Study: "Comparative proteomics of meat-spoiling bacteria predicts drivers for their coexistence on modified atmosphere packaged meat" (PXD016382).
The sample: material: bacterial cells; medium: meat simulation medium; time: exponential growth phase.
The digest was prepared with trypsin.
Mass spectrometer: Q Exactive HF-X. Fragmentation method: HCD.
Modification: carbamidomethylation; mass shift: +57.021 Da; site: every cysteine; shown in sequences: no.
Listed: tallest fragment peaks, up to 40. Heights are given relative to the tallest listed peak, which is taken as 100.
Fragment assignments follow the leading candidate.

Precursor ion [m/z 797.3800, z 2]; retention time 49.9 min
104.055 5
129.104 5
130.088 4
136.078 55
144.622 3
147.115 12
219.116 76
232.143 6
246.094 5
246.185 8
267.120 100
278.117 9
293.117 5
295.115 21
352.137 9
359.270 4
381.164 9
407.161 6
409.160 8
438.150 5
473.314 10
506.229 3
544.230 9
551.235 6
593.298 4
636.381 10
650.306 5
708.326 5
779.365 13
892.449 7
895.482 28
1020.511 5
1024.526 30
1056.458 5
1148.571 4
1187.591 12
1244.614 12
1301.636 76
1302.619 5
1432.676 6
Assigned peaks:
- 232.14: y2
- 593.30: y5
- 708.33: y6
- 779.37: y7
- 892.45: y8
- 1020.51: y9
- 1148.57: y10
- 104.06: immonium M
Peptide call: ETSQQQLADMMVGR
P(correct): 90%
Runners-up: none
Mods: none
Formula: C63H108N20O24S2
Mass error: +10.5 ppm
Matched intensity: 8%
Backbone bonds with an ion: 7 of 13
Source protein: ABC transporter ATP-binding protein (RAK27_06520, A0AAW9K4L2)
Protein's organism: Carnobacterium maltaromaticum
Precursor neutral mass: 1592.745 Da
Likely co-fragmented peptide: YMGGYEVCYNLVK/2 at m/z 798.38, with y1 147.12, y2 246.19, b2 295.12, b3 352.14, y3 359.27, b4 409.16, y4 473.31, y5 636.38, y7 895.48, y8 1024.53, y9 1187.59, y10 1244.61, y11 1301.64, y12 1432.68